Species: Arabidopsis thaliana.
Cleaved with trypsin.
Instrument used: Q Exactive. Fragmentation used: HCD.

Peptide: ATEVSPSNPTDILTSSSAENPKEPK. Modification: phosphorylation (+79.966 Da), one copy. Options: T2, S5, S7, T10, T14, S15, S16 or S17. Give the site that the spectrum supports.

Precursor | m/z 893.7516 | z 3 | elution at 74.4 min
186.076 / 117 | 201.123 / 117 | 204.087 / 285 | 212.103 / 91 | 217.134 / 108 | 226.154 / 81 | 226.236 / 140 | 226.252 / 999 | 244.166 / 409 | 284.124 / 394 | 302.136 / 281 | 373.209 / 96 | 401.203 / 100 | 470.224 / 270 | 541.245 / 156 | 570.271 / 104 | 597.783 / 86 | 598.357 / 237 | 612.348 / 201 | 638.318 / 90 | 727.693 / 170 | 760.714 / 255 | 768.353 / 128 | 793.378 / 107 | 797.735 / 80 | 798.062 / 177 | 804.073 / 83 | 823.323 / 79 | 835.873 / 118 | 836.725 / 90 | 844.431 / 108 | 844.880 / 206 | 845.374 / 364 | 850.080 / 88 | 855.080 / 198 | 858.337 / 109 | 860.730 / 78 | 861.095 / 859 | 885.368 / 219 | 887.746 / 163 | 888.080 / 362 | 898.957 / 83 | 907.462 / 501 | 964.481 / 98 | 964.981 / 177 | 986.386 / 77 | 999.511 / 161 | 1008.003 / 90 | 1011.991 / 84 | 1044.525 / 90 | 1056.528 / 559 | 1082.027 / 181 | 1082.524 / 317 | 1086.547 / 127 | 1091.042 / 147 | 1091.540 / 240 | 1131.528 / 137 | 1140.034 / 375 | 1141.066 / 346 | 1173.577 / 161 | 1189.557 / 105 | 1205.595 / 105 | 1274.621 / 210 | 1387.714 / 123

S5 accounts for y19 2+ at 1008.003 and y20 2+ at 1056.528, which S7 cannot do. Agreement with b3 at 302.136, y21 2+ at 1140.034 and y22 2+ at 1189.557 is found for S5 but not for T2. Putting the modification on S5 matches y17 2+ at 907.462, y18 2+ at 964.481 and y20 2+ at 1056.528; putting it on T10 does not. The modified site is S5, giving ATEVS(ph)PSNPTDILTSSSAENPKEPK.

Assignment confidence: 99%
Annotated peaks: 212.10 [int(NP)]; 226.15 [y2-H2O]; 244.17 [y2]; 284.12 [b3-H2O]; 302.14 [b3]; 373.21 [y3]; 401.20 [b4]; 470.22 [b5-H3PO4]; 598.36 [y5]; 768.35 [b8-H3PO4]; 793.38 [y22 3+]; 861.10 [precursor-H3PO4 3+]; 887.75 [precursor-H2O 3+]; 888.08 [precursor-NH3 3+]; 898.96 [y17-NH3 2+]; 907.46 [y17 2+]; 964.48 [y18 2+]; 964.98 [y18 2+ iso1]; 999.51 [y9]; 1008.00 [y19 2+]; 1056.53 [y20 2+]; 1086.55 [y10]; 1091.04 [y21-H3PO4 2+]; 1091.54 [y21-H3PO4 2+ iso1]; 1140.03 [y21 2+]; 1173.58 [y11]; 1189.56 [y22 2+]; 1274.62 [y12]; 1387.71 [y13]